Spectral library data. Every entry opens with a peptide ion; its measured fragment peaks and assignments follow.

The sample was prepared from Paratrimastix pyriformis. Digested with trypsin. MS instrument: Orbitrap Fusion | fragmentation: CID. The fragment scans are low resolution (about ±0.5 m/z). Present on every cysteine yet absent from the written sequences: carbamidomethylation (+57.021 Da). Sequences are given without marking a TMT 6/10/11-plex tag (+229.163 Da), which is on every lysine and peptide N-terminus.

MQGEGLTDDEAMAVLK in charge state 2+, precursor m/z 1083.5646
* mz 675.19 h 456 label b4
* mz 732.37 h 227 label b5
* mz 736.31 h 239
* mz 746.60 h 274 label y12²⁺
* mz 750.53 h 210
* mz 845.29 h 242 label b6
* mz 861.26 h 447 label y6
* mz 906.02 h 233
* mz 906.75 h 350
* mz 907.50 h 264
* mz 908.89 h 231
* mz 917.34 h 253
* mz 945.81 h 299
* mz 982.57 h 354
* mz 983.90 h 547
* mz 985.37 h 347
* mz 985.99 h 192
* mz 987.02 h 229
* mz 990.57 h 586 label y7
* mz 999.28 h 239
* mz 1001.31 h 522
* mz 1006.21 h 425
* mz 1010.02 h 498
* mz 1033.29 h 243
* mz 1035.41 h 231
* mz 1041.39 h 327
* mz 1043.34 h 248 label b8-H2O
* mz 1045.53 h 198
* mz 1048.64 h 194
* mz 1050.57 h 279
* mz 1052.37 h 427
* mz 1057.14 h 228
* mz 1061.41 h 466 label b8
* mz 1062.21 h 320 label b8 isotope
* mz 1062.91 h 221
* mz 1065.96 h 999
* mz 1066.96 h 622
* mz 1068.68 h 226
* mz 1072.33 h 194
* mz 1091.56 h 223
* mz 1105.67 h 385 label y8
* mz 1136.85 h 208
* mz 1165.59 h 287
* mz 1166.51 h 262
* mz 1169.50 h 265
* mz 1176.60 h 261 label b9
* mz 1216.79 h 270
* mz 1220.83 h 220 label y9
* mz 1222.36 h 534
* mz 1231.09 h 187
* mz 1233.16 h 194
* mz 1291.45 h 205
* mz 1304.59 h 220 label y10-NH3
* mz 1306.88 h 453
* mz 1321.90 h 272
* mz 1371.19 h 186
* mz 1430.20 h 222
* mz 1491.64 h 316 label y12
* mz 1510.30 h 244
* mz 1578.68 h 223 label b13
* mz 1659.70 h 290 label b14-H2O or y14-H2O
* mz 1678.08 h 620 label y14
* mz 1680.11 h 220
* mz 1790.96 h 191 label b15
ID confidence: 99%

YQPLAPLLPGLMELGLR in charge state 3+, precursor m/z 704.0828
* mz 211.14 h 58
* mz 268.22 h 37
* mz 288.08 h 72
* mz 310.00 h 41
* mz 324.40 h 130
* mz 345.32 h 82 label y3
* mz 366.52 h 92
* mz 393.15 h 47 label b1
* mz 401.87 h 231 label b5²⁺
* mz 450.29 h 279 label b6²⁺
* mz 458.16 h 46
* mz 482.51 h 60
* mz 492.69 h 38
* mz 493.46 h 797 label y9²⁺
* mz 503.33 h 46 label b2-H2O
* mz 506.75 h 435 label b7²⁺
* mz 507.50 h 233
* mz 521.36 h 75 label b2
* mz 522.15 h 57
* mz 550.00 h 129 label y10²⁺
* mz 563.53 h 999 label b8²⁺
* mz 564.81 h 37
* mz 587.30 h 99 label y5
* mz 611.61 h 60
* mz 617.15 h 40
* mz 630.69 h 43
* mz 640.34 h 39 label b10²⁺
* mz 641.04 h 79
* mz 655.06 h 685 label y12²⁺
* mz 656.36 h 70
* mz 687.09 h 70
* mz 690.48 h 105 label y13²⁺
* mz 691.18 h 77
* mz 693.31 h 48
* mz 695.26 h 84
* mz 695.91 h 96
* mz 718.43 h 127 label y6
* mz 719.34 h 62 label y6 isotope
* mz 723.24 h 44
* mz 731.42 h 155 label b4
* mz 732.46 h 53 label b4 isotope
* mz 739.35 h 87
* mz 762.74 h 63
* mz 802.56 h 680 label b5
* mz 803.50 h 288 label b5 isotope
* mz 804.68 h 185
* mz 840.06 h 60
* mz 883.70 h 96 label b14²⁺
* mz 884.49 h 72
* mz 888.49 h 99 label y8
* mz 905.67 h 51
* mz 909.76 h 48
* mz 912.41 h 129 label b15²⁺
* mz 968.93 h 122 label b16²⁺
* mz 985.58 h 862 label y9
* mz 986.59 h 684 label y9 isotope
* mz 987.56 h 101
* mz 997.50 h 37
* mz 1012.70 h 172 label b7
* mz 1013.76 h 159
* mz 1125.89 h 294
* mz 1126.84 h 242
* mz 1127.81 h 56
* mz 1308.84 h 48 label y12
ID confidence: 99%